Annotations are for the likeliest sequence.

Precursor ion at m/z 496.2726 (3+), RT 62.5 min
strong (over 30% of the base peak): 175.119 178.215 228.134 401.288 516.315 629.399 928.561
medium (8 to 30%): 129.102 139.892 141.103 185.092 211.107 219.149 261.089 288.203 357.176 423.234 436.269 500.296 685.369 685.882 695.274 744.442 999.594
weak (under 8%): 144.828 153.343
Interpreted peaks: 175.119: y1 | 288.203: y2 | 401.288: y3 | 516.315: y4 | 629.399: y5 | 436.269: y6++ | 928.561: y7 | 999.594: y8 | 500.296: y8++ | 228.134: b2 | 357.176: b3 | 685.369: y11-H2O++ | 211.107: b2-NH3 | 261.089: int. EM
First choice: VQEMAGK[+114.0429]IDLLR
Conf.: 0.99
Alternative assignments: none found
Chemical formula: C63H111N19O20S
Monoisotopic mass: 1485.7973 Da
Mass error: -0.9 ppm
Cleavages seen: 10 of 11
Protein match: E3 ubiquitin-protein ligase RNF213 (RNF213, Q63HN8)
Protein positions: 1217-1228
Species: Homo sapiens
Cleavage: one end was not made by the enzyme
Order not fixed by the main ion series: V1-Q2

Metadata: The sample was prepared from Homo sapiens. The protein sample was treated with trypsin for digestion. Data were collected with HCD fragmentation on Orbitrap Fusion Lumos.